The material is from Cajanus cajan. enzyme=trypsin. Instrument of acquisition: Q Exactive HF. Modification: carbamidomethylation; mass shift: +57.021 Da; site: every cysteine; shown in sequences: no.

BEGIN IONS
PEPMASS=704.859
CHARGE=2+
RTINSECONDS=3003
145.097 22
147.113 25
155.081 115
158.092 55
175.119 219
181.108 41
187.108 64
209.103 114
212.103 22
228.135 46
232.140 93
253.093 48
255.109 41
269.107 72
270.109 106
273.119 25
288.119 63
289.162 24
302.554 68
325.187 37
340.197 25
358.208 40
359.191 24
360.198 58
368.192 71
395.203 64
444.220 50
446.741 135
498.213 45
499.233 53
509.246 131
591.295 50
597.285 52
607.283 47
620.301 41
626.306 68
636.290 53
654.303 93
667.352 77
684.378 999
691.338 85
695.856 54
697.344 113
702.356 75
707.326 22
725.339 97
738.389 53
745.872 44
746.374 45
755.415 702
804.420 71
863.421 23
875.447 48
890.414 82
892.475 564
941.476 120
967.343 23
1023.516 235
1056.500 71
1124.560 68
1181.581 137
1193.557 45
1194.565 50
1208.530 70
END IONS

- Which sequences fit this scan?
  GGIGTMHAPNLANR (0.99)

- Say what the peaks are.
  175.119 y1, 289.162 y2, 360.198 y3, 684.378 y6, 755.415 y7, 892.475 y8, 446.741 y8^2, 1023.516 y9, 1124.560 y10, 1181.581 y11, 591.295 y11^2, 228.135 b3, 654.303 b7, 725.339 b8, 158.092 y1-NH3, 667.352 y6-NH3, 738.389 y7-NH3, 875.447 y8-NH3, 368.192 b5-H2O, 499.233 b6-H2O, 636.290 b7-H2O, 707.326 b8-H2O, 626.306 a7, 697.344 a8, 695.856 prec-H2O^2, 181.108 int. HA-CO, 209.103 int. HA, 212.103 int. PN, 269.107 int. MH, 325.187 int. PNL

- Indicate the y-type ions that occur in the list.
  y1, y2, y3, y6, y7, y8, y9, y10 and y11.

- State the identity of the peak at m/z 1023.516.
  Ion: y9. m/z: 1023.516. Corresponds to the last 9 residues (MHAPNLANR), charge 1+.

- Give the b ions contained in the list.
  b3, b7 and b8.